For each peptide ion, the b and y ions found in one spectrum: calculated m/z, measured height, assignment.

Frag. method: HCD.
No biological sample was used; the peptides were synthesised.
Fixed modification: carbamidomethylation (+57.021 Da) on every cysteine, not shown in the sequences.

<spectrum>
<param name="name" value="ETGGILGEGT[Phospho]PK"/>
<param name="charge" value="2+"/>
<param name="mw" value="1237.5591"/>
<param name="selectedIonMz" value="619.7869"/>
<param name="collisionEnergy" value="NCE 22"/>
<mz>147.113 231.098 244.166 345.140 425.180 458.225 482.201 555.266 611.244 668.265 757.373 781.349 894.433 951.455 1008.476</mz>
<y>6.0 11.0 16.0 4.0 4.0 13.0 12.0 9.0 19.0 100.0 4.0 79.0 6.0 5.0 26.0</y>
<assignment>"y_1+" "b_2+" "y_2+" "b_4+" "y_3+" "b_5+" "y_4+" "y_11++" "y_5+" "y_6+" "b_8+" "y_7+" "y_8+" "y_9+" "y_10+"</assignment>
</spectrum>

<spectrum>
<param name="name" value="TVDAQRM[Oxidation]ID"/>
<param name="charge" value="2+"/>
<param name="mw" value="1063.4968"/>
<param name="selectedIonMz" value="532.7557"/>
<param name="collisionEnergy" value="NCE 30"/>
<mz>134.045 201.123 247.129 316.150 409.695 550.265 678.324 749.361 818.383 864.388</mz>
<y>13.0 71.0 17.0 16.0 36.0 18.0 24.0 26.0 17.0 100.0</y>
<assignment>"y_1+" "b_2+" "y_2+" "b_3+" "b_7++" "y_4+" "y_5+" "y_6+" "b_7+" "y_7+"</assignment>
</spectrum>

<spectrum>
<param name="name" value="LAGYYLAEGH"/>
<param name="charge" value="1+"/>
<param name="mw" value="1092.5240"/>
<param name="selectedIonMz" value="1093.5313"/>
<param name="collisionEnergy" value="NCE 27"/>
<mz>156.077 185.128 213.098 242.150 342.141 405.213 413.178 526.262 568.277 681.361 689.325 752.398 852.389 881.440 909.410 938.462 980.447</mz>
<y>21.0 3.0 32.0 3.0 46.0 13.0 100.0 59.0 48.0 23.0 36.0 21.0 8.0 24.0 34.0 23.0 7.0</y>
<assignment>"y_1+" "b_2+" "y_2+" "b_3+" "y_3+" "b_4+" "y_4+" "y_5+" "b_5+" "b_6+" "y_6+" "b_7+" "y_7+" "b_8+" "y_8+" "b_9+" "y_9+"</assignment>
</spectrum>

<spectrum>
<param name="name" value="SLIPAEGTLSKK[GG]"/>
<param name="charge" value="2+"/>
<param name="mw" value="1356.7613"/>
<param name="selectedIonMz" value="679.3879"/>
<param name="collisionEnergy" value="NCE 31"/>
<mz>201.123 261.156 314.207 389.251 476.283 522.788 579.330 589.367 690.414 747.436 876.479 947.516 1044.568 1157.652</mz>
<y>34.0 6.0 7.0 5.0 8.0 100.0 13.0 3.0 3.0 15.0 14.0 11.0 75.0 2.0</y>
<assignment>"b_2+" "y_1+" "b_3+" "y_2+" "y_3+" "y_9++" "y_10++" "y_4+" "y_5+" "y_6+" "y_7+" "y_8+" "y_9+" "y_10+"</assignment>
</spectrum>

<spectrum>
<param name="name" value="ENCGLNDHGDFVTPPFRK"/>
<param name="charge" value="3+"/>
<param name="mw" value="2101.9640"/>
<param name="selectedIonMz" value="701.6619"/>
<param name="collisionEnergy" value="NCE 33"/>
<mz>147.113 244.093 274.171 322.698 373.221 404.123 547.335 644.388 650.844 745.436 765.378 821.920 844.504 850.431 930.446 991.572 1106.599 1112.406 1163.621 1259.475</mz>
<y>2.0 7.0 4.0 35.0 5.0 2.0 35.0 100.0 9.0 43.0 10.0 2.0 8.0 16.0 12.0 9.0 2.0 2.0 9.0 2.0</y>
<assignment>"y_1+" "b_2+" "y_4++" "y_5++" "y_6++" "b_3+" "y_4+" "y_5+" "y_11++" "y_6+" "y_13++" "y_14++" "y_7+" "y_15++" "y_16++" "y_8+" "y_9+" "b_10+" "y_10+" "b_11+"</assignment>
</spectrum>